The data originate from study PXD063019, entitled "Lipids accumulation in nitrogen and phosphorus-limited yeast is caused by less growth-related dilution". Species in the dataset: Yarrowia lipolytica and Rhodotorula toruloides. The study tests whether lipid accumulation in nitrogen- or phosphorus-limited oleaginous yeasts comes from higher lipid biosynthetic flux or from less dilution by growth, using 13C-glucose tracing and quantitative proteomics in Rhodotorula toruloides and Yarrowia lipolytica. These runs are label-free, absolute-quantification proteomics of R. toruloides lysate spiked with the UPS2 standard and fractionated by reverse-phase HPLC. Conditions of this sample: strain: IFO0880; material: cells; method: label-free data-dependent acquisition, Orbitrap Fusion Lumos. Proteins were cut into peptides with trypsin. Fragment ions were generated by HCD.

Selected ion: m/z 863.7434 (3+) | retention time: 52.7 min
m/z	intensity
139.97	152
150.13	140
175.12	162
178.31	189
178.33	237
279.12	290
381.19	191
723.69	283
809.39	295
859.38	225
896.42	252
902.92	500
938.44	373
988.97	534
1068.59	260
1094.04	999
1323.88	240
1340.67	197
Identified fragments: 175.12 y1, 809.39 y7, 896.42 y8, 902.92 y18^2, 938.44 y19^2, 988.97 y20^2, 1094.04 y22^2
Best hit: DSLSPLTASGGLNQSGAHSPYGETSR (probable)
Theoretical neutral mass: 2588.2103 Da
Explained intensity: 56%
Cleavages seen: 7 of 25
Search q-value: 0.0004